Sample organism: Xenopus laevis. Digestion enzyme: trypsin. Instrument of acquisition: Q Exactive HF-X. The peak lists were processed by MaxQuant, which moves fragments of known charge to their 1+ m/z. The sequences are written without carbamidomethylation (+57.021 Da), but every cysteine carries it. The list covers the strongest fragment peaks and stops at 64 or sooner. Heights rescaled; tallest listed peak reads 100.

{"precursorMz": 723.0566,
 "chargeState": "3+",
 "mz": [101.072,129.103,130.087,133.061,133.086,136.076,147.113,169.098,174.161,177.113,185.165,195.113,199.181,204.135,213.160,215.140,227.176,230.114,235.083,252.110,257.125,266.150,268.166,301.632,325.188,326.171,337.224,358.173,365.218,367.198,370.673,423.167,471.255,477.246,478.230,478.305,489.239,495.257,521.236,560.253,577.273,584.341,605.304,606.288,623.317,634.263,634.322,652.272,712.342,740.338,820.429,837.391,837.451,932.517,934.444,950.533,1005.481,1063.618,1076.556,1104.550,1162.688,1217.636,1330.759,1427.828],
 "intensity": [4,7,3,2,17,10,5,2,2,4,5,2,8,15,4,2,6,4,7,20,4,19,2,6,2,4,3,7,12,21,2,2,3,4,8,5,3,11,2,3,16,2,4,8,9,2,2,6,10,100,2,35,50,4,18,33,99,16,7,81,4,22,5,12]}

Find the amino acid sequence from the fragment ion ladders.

Taking the precursor at m/z 723.0566 with its charge of 3+, we get a neutral mass of 2166.148 Da.

y series, read from the C-terminus, starting from water plus a proton (19.018):
y1 147.113: +128.095 = K
y2 204.135: +57.022 = G
y3 367.198: +163.063 = Y
y4 495.257: +128.059 = Q
y5 623.317: +128.060 = Q
y7 837.451: +214.134 = a gap consistent with L/I + T
y8 950.533: +113.082 = L/I
y9 1063.618: +113.085 = L/I
y10 1162.688: +99.070 = V
y? 1427.828: +265.140 = a gap consistent with H + K
Final y -> MH+: 739.33 = residues not identified by this step

Starting from a proton (1.007), the b series reads from the N-terminus:
b2 252.110: +251.103 = a gap consistent with H + N
b? 577.273: +325.163 = residues not identified by this step
b? 740.338: +163.065 = Y
b? 837.391: +97.053 = P
b? 934.444: +97.053 = P
b? 1005.481: +71.037 = A
b? 1104.550: +99.069 = V
b? 1217.636: +113.086 = L/I

These steps get as far as (251.103 Da)(325.163 Da)YPPAVLL(214.134 Da)QQYGK, leaving the gaps open. Mass does not tell L from I, so L stands for either.

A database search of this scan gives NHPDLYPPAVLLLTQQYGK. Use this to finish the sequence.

NH accounts for the 251.103 gap (calc. 251.102).
PDL accounts for the 325.163 gap (calc. 325.164).
LT accounts for the 214.134 gap (calc. 214.132).
Peptide mass: 2166.147 Da (calculated).

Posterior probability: 99%
Fragment annotation: 101.072: imm Q, 129.103: y1-H2O, 130.087: y1-NH3, 136.076: imm Y, 147.113: y1, 169.098: internal PA, 185.165: internal VL-CO, 195.113: internal PP, 199.181: internal LL-CO, 204.135: y2, 213.160: internal VL, 215.140: internal LT, 227.176: internal LL, 230.114: internal TQ, 235.083: b2-NH3, 252.110: b2, 257.125: internal QQ, 266.150: internal PPA, 268.166: internal PAV, 326.171: internal PDL, 358.173: internal TQQ, 365.218: internal PPAV, 367.198: y3, 370.673: b6²⁺, 471.255: internal LTQQ, 477.246: y4-H2O, 478.230: y4-NH3, 478.305: internal PPAVL, 489.239: internal PDLY, 495.257: y4, 521.236: internal TQQY, 560.253: b5-NH3, 577.273: b5, 606.288: y5-NH3, 623.317: y5, 712.342: a6, 740.338: b6, 820.429: y7-NH3, 837.391: b7, 837.451: y7, 932.517: y8-H2O, 934.444: b8, 950.533: y8, 1005.481: b9, 1063.618: y9, 1076.556: a10, 1104.550: b10, 1162.688: y10, 1217.636: b11, 1427.828: y13